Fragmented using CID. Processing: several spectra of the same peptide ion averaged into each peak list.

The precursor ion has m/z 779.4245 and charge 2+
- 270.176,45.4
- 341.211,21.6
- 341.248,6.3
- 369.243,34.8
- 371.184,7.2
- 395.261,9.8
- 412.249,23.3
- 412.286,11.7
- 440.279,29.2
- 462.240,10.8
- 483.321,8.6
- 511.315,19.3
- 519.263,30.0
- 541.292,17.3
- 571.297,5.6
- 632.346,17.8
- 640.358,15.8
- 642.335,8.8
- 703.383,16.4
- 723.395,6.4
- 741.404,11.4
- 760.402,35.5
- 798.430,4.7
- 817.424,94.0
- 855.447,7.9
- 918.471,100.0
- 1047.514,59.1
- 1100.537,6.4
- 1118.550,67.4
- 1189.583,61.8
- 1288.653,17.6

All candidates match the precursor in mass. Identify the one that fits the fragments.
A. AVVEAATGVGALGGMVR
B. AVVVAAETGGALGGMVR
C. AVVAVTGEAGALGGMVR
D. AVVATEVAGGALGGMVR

Answer: B
The counts of b and y ions that match are 11 for A, 19 for B, 12 for C and 13 for D.

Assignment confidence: almost certain
Fragment ions: 270.176 [b3]; 341.211 [internal VVAA]; 341.248 [a4]; 369.243 [b4]; 371.184 [internal VAAE]; 412.286 [a5]; 440.279 [b5]; 462.240 [y4]; 483.321 [a6]; 511.315 [b6]; 519.263 [y5]; 632.346 [y6]; 640.358 [b7]; 703.383 [y7]; 723.395 [b8-H2O]; 741.404 [b8]; 760.402 [y8]; 798.430 [b9]; 817.424 [y9]; 855.447 [b10]; 918.471 [y10]; 1047.514 [y11]; 1100.537 [y12-H2O]; 1118.550 [y12]; 1189.583 [y13]; 1288.653 [y14]